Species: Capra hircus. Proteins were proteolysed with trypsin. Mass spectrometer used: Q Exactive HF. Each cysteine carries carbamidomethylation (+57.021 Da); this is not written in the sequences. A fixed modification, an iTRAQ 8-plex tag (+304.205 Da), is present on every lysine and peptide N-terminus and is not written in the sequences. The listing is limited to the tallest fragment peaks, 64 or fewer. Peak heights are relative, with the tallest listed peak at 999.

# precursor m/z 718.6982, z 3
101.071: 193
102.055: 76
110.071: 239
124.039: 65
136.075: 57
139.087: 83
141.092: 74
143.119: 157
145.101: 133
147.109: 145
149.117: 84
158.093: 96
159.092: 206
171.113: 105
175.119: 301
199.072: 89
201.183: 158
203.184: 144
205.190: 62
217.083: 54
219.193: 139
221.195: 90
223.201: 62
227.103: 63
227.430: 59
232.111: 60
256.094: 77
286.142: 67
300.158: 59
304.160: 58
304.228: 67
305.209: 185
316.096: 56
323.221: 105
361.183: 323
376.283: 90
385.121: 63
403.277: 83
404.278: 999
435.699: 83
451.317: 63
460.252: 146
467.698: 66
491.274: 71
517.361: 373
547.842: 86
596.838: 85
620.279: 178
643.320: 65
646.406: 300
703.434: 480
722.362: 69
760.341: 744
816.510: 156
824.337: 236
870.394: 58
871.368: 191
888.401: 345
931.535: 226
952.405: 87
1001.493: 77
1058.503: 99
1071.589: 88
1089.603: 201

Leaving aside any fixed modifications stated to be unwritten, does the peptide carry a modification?
Yes, the peptide bears oxidation on M12.

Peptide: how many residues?
It has 17 residues.

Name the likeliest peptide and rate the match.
{"VIEGLDTGLQGM(+15.99)CVGER": 0.99}

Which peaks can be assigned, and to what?
404.28 b1 | 760.34 y7-CH4SO | 703.43 b4 | 517.36 b2 | 888.40 y8-CH4SO | 361.18 y3 | 175.12 y1 | 646.41 b3 | 824.34 y7 | 931.54 b6 | 1089.60 b8 | 101.07 imm. Q | 620.28 y5 | 143.12 internal-GL-CO | 816.51 b5 | 460.25 y4 | 171.11 internal-GL | 1058.50 y10-CH4SO | 158.09 y1-NH3 | 376.28 a1 | 199.07 internal-DT-H2O | 1071.59 b8-H2O | 952.41 y8 | 102.06 imm. E | 467.70 y8-H2O++ | 304.16 y2 | 217.08 internal-DT

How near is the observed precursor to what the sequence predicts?
The deviation from the calculated m/z of 718.6994 is -1.7 ppm.

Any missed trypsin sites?
Zero.

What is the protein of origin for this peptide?
peptidylprolyl isomerase (A0A8C2R145), residues 522 to 538; number of other genes with the same peptide: 1.